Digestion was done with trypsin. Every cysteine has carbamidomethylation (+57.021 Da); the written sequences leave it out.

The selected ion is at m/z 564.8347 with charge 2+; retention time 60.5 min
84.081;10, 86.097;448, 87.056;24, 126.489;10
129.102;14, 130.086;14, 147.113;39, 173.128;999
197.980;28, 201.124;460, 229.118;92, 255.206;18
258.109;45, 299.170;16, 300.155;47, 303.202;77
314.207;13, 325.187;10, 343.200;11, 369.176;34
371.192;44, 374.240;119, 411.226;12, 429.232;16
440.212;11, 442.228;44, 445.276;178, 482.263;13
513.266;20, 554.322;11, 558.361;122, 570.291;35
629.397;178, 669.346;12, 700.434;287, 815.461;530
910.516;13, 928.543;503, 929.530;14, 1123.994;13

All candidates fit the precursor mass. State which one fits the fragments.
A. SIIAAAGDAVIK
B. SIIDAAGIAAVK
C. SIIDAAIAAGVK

C

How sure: 99%
Fragment matches: 84.081 = imm(K-NH3) | 86.097 = imm(L/I) | 129.102 = y1-H2O | 130.086 = y1-NH3 | 147.113 = y1 | 173.128 = a2 | 201.124 = b2 | 229.118 = internal-ID | 258.109 = internal-DAA | 299.170 = internal-AAGV | 300.155 = internal-IDA | 303.202 = y3 | 314.207 = b3 | 371.192 = internal-IDAA | 374.240 = y4 | 411.226 = b4-H2O | 429.232 = b4 | 445.276 = y5 | 482.263 = b5-H2O | 558.361 = y6 | 629.397 = y7 | 700.434 = y8 | 815.461 = y9 | 928.543 = y10